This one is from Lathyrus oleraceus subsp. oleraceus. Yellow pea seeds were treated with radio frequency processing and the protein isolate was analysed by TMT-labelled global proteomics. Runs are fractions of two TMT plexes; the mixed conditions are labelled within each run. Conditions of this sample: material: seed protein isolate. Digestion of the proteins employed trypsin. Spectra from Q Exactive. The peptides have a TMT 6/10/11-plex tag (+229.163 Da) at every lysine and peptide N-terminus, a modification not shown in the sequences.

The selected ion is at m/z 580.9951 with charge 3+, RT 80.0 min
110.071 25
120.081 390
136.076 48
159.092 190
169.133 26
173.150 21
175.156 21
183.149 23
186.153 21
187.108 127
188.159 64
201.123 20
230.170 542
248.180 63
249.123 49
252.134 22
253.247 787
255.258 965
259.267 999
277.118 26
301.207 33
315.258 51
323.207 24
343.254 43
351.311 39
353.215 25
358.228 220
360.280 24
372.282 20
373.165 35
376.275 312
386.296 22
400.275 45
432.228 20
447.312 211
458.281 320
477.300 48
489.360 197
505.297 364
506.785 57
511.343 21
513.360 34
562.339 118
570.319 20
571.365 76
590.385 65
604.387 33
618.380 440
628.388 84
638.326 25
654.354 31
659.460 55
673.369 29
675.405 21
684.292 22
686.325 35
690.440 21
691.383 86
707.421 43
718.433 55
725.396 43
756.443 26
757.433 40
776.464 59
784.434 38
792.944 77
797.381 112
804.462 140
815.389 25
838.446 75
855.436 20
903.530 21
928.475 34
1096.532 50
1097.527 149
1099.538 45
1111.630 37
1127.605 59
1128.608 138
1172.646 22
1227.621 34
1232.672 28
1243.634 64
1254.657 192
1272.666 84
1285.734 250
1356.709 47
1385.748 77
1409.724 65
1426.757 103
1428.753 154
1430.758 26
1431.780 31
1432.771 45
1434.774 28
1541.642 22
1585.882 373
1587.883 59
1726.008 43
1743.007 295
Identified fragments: 376.275 = y1 +K, 447.312 = y2 +A, 562.339 = y3 +D, 691.383 = y4 +E, 838.446 = y5 +F, 358.228 = b1 +Q, 505.297 = b2 +F, 618.380 = b3 +L, 804.462 = b4 +W, 903.530 = b5 +V, 673.369 = y4-H2O, 477.300 = a2, 590.385 = a3, 776.464 = a4, 120.081 = Imm-F, 159.092 = Imm-W, 230.170 = tag ion
Proposed peptides:
* QFLWVFEDAK, probability 0.99
Formula: C79[13C]8H127N15[15N]2O20; Calculated mass: 1739.9652 Da; Share of listed intensity explained: 30%; Cleavages seen: 9 of 9; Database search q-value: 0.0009; Source protein: Glucose-1-phosphate adenylyltransferase (KIW84_050524, A0A9D4WIQ9); Protein positions: 195-204; Taxon: Pisum sativum; Observed mass: 1739.963 Da; Stretches of unproven order: none